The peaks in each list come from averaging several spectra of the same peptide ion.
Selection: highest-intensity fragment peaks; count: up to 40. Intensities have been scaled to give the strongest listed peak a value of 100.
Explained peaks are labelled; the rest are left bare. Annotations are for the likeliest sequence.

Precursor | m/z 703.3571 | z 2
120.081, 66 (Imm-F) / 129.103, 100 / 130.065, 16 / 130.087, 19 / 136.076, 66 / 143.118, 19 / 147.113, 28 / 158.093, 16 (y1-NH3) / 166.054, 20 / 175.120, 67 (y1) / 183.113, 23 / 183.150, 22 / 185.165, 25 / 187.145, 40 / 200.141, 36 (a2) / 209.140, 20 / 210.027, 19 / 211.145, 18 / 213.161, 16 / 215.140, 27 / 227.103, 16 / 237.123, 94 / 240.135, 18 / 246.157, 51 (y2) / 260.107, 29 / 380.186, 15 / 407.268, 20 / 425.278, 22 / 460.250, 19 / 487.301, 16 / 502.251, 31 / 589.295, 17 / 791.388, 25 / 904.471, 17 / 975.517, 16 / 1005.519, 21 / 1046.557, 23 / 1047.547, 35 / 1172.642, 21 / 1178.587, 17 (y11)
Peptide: QVGFTTSNPLDAR
Confidence: 90%
Chemical formula: C60H96N18O21
Calculated monoisotopic mass: 1404.6997 Da
Intensity explained: 21%
Taxon: Escherichia coli
Residues the ladder does not order: Q1-V2, G3-D11

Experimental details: Taxon: Escherichia coli. Fragmentation by HCD.